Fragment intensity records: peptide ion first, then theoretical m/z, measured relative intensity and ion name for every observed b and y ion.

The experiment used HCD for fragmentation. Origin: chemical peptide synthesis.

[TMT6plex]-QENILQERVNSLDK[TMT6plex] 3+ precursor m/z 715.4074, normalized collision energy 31
<884.973, 100> b13^2,
<376.276, 71> y1,
<893.997, 52> y13^2,
<530.819, 33> y7^2,
<829.475, 33> y12^2,
<714.398, 24> b4,
<827.482, 24> b5,
<805.462, 19> y5,
<358.229, 14> b1,
<487.271, 14> b2,
<491.303, 14> y2,
<620.846, 14> b8^2,
<670.380, 14> b9^2,
<691.419, 14> y4,
<904.530, 14> y6,
<1084.584, 14> b7,
<601.314, 10> b3,
<604.387, 10> y3,
<955.541, 10> b6,
<659.370, 5> y9^2,
<727.402, 5> b10^2,
<770.918, 5> b11^2

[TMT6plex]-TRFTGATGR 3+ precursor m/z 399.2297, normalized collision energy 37
<175.119, 100> y1,
<461.247, 73> y5,
<562.294, 44> y6,
<709.363, 26> y7,
<333.188, 25> y3,
<244.163, 18> b2^2,
<232.140, 17> y2,
<404.225, 17> y4,
<396.732, 15> b5^2,
<432.250, 13> b6^2,
<331.218, 11> b1,
<511.285, 8> b8^2,
<482.774, 5> b7^2,
<792.457, 5> b5

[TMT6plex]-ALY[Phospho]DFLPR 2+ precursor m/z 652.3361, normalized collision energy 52
<175.119, 100> y1,
<301.207, 91> b1,
<272.172, 85> y2,
<414.291, 60> b2,
<772.348, 59> b4,
<532.324, 43> y4,
<657.321, 22> b3,
<385.256, 11> y3,
<647.351, 2> y5,
<919.416, 2> b5

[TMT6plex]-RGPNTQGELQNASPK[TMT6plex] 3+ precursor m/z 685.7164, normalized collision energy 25
<473.328, 100> y2,
<748.394, 77> b12^2,
<791.910, 77> b13^2,
<655.854, 69> b10^2,
<712.876, 62> b11^2,
<560.361, 61> y3,
<535.283, 42> b8^2,
<745.441, 42> y5,
<631.398, 34> y4,
<591.825, 33> b9^2,
<873.499, 16> y6,
<376.276, 13> y1,
<237.168, 10> y2^2,
<986.583, 10> y7,
<1069.559, 9> b8,
<1182.643, 8> b9,
<437.253, 7> y6^2,
<442.251, 7> b6^2,
<280.684, 5> y3^2,
<386.271, 5> b1,
<1310.701, 5> b10,
<835.439, 4> y14^2,
<883.495, 4> b6,
<378.222, 3> b5^2,
<493.795, 3> y7^2,
<940.516, 3> b7,
<1172.647, 3> y9,
<327.698, 2> b4^2,
<470.762, 2> b7^2,
<840.437, 2> b14^2

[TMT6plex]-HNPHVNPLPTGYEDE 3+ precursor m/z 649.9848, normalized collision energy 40
<464.751, 100> b6^2,
<513.278, 51> b7^2,
<358.195, 33> b4^2,
<481.272, 29> b2,
<569.820, 29> b8^2,
<263.087, 25> y2,
<148.060, 24> y1,
<407.730, 17> b5^2,
<715.384, 17> b4,
<814.452, 14> b5,
<928.495, 11> b6,
<367.229, 7> b1,
<1138.632, 5> b8,
<241.140, 2> b2^2,
<289.666, 2> b3^2,
<578.325, 2> b3,
<697.381, 2> b11^2,
<1025.548, 2> b7,
<392.130, 1> y3,
<618.346, 1> b9^2,
<668.870, 1> b10^2,
<810.315, 1> y7

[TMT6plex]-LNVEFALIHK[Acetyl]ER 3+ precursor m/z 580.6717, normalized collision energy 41
<685.408, 100> b4,
<611.326, 74> y4,
<832.477, 50> b5,
<457.297, 47> b2,
<903.514, 46> b6,
<556.366, 45> b3,
<724.410, 45> y5,
<306.167, 41> y4^2,
<474.267, 33> y3,
<175.119, 25> y1,
<837.494, 25> y6,
<908.531, 20> y7,
<343.254, 13> b1,
<1016.598, 12> b7,
<1055.600, 11> y8,
<304.162, 10> y2,
<362.709, 6> y5^2